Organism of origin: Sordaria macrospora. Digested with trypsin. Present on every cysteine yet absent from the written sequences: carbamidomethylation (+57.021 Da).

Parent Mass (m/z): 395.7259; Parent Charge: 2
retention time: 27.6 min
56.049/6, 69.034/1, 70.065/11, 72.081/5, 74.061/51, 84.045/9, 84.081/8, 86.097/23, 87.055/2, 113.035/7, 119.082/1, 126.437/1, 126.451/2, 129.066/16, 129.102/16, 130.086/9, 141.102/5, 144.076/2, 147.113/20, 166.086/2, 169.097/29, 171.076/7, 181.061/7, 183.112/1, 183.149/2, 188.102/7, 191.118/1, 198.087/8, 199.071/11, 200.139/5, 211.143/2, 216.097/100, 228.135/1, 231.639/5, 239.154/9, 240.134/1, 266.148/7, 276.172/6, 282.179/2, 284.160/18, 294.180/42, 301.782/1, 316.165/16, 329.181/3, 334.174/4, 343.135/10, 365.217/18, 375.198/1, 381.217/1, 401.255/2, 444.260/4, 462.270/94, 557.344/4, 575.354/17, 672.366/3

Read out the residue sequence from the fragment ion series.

The neutral mass is 789.437 Da for the 2+ precursor at m/z 395.7259.

The y series is read from the C-terminus and starts from water plus a proton (19.018):
y1 147.113: +128.095 = K
y2 294.180: +147.067 = F
y3 365.217: +71.037 = A
y4 462.270: +97.053 = P
y5 575.354: +113.084 = L/I
From the last y ion up to MH+: 215.09 = a mass that would fit N + T, or Q + S

b series, reading in from the N-terminus, initial value a proton (1.007):
b2 216.097: +215.090 = a mass that would fit N + T, or Q + S
b3 329.181: +113.084 = L/I

Result: [215.090]LPAFK, incomplete where a mass is shown. Mass does not tell L from I, so L stands for either.

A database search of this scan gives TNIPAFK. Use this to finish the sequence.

215.090 = TN (calculated 215.091)
Peptide mass: 789.438 Da (calculated).

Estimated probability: 99%
Fragment annotation: 70.065 imm. P, 74.061 a1, 84.081 imm. K-NH3, 86.097 imm. L/I, 87.055 imm. N, 129.102 y1-H2O, 130.086 y1-NH3, 141.102 int(PA-CO), 147.113 y1, 169.097 int(PA), 183.149 int(IP-CO), 188.102 a2, 198.087 b2-H2O, 199.071 b2-NH3, 200.139 int(NI-CO), 211.143 int(IP), 216.097 b2, 228.135 int(NI), 231.639 y4^2, 276.172 y2-H2O, 282.179 int(IPA), 294.180 y2, 316.165 int(PAF), 329.181 b3, 365.217 y3, 444.260 y4-H2O, 462.270 y4, 575.354 y5, 672.366 y6-NH3